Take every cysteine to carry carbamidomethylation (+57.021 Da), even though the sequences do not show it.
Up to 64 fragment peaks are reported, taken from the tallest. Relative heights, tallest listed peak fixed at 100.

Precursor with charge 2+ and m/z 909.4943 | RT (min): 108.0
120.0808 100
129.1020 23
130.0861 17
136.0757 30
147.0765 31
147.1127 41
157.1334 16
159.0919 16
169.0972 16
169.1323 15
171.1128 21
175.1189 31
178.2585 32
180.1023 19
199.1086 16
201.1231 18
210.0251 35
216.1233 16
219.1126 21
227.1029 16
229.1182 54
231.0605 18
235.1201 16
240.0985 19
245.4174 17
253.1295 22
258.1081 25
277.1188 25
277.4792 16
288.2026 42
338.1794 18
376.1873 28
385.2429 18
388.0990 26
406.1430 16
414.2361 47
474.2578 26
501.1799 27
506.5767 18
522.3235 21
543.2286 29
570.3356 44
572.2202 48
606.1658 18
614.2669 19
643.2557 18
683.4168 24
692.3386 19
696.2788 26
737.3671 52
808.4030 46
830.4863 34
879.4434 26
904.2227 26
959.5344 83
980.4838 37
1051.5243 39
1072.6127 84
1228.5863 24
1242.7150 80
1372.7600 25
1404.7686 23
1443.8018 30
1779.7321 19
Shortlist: {"DLFAEGLLEFLRPAVQ": "99%"}
Mods: none
Molecular formula: C85H132N20O24
Calculated monoisotopic mass: 1816.9723 Da
Protein match: SNARE-associated protein Snapin (Snapin, Q9Z266)
Taxon: Mus musculus
Order not fixed by the main ion series: D1-L2, A4-E5, G6-L7, P13-V15
Interpreted peaks: imm F = 120.0808, y1 = 147.0765, a2 = 201.1231, b2 = 229.1182, int(AEG-H2O) = 240.0985, int(AEG) = 258.1081, b3 = 376.1873, y4 = 414.2361, y5 = 570.3356, y6 = 683.4168, y7 = 830.4863, y8 = 959.5344, y9 = 1072.6127, y11 = 1242.7150, b12 = 1404.7686

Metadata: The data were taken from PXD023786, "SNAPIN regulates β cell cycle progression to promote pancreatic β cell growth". Taxonomy: Mus musculus. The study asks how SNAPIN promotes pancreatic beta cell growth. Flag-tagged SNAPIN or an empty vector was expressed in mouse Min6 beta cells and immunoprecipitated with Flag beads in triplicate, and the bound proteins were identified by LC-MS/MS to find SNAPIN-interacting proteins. Sample details: strain: Min6; material: pancreatic beta cell line cells; treatment: anti-Flag pull-down; extract: Flag immunoprecipitation eluate. Digestion of the proteins employed trypsin. Acquired on Orbitrap Fusion Lumos with HCD.